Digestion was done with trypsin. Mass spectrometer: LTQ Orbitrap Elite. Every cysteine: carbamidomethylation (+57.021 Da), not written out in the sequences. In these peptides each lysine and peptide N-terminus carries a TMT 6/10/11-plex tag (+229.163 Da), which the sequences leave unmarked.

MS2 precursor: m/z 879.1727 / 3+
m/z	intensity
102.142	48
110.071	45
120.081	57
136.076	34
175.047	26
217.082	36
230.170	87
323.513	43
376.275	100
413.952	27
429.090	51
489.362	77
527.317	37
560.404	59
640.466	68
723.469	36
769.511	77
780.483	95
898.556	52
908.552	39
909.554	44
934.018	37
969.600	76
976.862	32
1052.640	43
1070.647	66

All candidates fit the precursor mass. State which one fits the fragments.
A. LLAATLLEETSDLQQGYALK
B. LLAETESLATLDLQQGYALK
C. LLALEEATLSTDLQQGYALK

Select C (LLALEEATLSTDLQQGYALK).

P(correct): 99%
Annotated peaks: immonium Y at 136.076, internal TD at 217.082, y1+ at 376.275, y2+ at 489.362, y3+ at 560.404, b4+ at 640.466, y4+ at 723.469, b5+ at 769.511, y5+ at 780.483, b6+ at 898.556, y6+ at 908.552, y6+ isotope at 909.554, y15++ at 934.018, b7+ at 969.600, b8-H2O+ at 1052.640, b8+ at 1070.647